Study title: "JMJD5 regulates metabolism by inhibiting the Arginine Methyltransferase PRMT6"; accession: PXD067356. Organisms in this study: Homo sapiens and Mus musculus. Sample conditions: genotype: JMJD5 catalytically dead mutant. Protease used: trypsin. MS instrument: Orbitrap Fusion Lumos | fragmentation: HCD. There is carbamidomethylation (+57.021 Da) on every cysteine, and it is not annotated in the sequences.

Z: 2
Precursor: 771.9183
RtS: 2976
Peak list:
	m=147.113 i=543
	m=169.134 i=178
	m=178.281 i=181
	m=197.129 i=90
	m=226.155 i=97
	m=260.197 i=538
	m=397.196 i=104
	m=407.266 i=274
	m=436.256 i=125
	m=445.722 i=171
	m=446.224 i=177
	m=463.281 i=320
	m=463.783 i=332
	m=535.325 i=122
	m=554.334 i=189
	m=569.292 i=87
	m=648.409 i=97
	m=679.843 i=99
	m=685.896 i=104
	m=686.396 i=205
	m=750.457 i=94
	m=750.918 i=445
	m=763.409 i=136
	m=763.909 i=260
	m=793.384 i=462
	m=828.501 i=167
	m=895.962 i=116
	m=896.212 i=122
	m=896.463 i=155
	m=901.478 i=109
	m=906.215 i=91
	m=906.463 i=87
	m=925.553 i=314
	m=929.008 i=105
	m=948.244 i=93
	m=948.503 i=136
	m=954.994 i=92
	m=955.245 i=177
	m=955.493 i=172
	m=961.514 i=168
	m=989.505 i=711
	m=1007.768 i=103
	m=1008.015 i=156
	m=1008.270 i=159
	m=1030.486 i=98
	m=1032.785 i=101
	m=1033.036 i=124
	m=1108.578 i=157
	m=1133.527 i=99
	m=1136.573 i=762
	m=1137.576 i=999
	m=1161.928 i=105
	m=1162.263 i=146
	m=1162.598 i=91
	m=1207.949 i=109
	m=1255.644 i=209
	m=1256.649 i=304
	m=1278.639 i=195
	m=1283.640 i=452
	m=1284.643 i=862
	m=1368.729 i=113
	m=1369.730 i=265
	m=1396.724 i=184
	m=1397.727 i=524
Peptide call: (+43.01)-ESTRLYPVFFLK
How sure: likely
Explained peaks: y1 = 147.113, y2 = 260.197, b6^2 = 397.196, y3 = 407.266, b7^2 = 445.722, b7^2 M+1 = 446.224, y4 = 554.334, y11^2 = 685.896, y6 = 750.457, precursor-NH3^2 = 763.409, b6 = 793.384, a8 = 961.514, b8 = 989.505, a9 = 1108.578, b9 = 1136.573, b9 M+1 = 1137.576, a10 = 1255.644, a10 M+1 = 1256.649, b10 = 1283.640, a11 = 1368.729, b11 = 1396.724